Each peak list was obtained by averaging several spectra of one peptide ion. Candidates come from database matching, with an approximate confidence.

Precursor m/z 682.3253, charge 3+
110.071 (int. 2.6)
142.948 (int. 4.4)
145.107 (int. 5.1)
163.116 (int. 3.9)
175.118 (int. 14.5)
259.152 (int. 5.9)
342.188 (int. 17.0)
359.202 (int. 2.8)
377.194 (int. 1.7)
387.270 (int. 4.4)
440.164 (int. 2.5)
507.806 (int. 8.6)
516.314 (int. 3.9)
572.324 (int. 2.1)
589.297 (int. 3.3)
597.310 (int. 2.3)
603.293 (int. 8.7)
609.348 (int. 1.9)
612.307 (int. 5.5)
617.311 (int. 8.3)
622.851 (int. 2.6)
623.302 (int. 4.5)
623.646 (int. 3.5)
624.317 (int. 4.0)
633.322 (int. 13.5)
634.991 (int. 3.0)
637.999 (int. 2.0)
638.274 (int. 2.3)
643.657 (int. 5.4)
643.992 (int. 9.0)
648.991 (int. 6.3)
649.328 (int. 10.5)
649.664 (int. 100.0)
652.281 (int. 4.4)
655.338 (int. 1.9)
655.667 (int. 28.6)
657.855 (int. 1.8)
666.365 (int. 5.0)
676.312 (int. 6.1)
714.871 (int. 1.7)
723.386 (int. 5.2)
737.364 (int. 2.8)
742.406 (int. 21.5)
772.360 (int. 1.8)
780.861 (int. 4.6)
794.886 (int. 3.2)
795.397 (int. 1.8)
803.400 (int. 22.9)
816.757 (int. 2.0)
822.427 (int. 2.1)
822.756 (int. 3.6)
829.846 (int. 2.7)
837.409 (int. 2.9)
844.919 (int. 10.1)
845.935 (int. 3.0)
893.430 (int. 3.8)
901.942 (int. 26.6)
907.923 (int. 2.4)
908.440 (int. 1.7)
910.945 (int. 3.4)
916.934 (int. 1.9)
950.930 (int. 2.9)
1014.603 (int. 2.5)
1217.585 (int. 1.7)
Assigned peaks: 175.118 (y1 +R), 387.270 (y3 +LV), 516.314 (y4 +E), 742.406 (y6 +PE), 1014.603 (y7 +K(itraq4)), 507.806 (y7 2+), 572.324 (y8 2+ +E), 622.851 (y9 2+ +T), 666.365 (y10 2+ +S), 723.386 (y11 2+ +N), 803.400 (y12 2+ +C(cam)), 259.152 (b1 +(itraq4)-N), 440.164 (b2 +T(ph)), 652.281 (b8 2+), 829.846 (b11 2+ +PEE), 657.855 (y10-NH3 2+), 714.871 (y11-NH3 2+), 794.886 (y12-NH3 2+), 844.919 (y13-H3PO4 2+), 342.188 (b2-H3PO4), 603.293 (b8-H3PO4 2+), 780.861 (b11-H3PO4 2+), 837.409 (b12-H3PO4 2+), 649.664 (prec-H3PO4 3+), 676.312 (prec-H2O 3+), 145.107 (cleaved tag), 795.397 (y12-NH3 2+ isotope)
First choice: (itraq4)-NT(ph)C(cam)NSTEK(itraq4)PEELVR [98%]
Modified residues: an iTRAQ 4-plex tag on the N-terminus, phosphorylation on T2, carbamidomethylation on C3 and an iTRAQ 4-plex tag on K8 | Calculated mass: 2043.9540 Da | Matched intensity: 59% | Stretches of unproven order: P9-E10, L12-V13

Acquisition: The specimen is from Mus musculus. MS2 fragmentation method: HCD.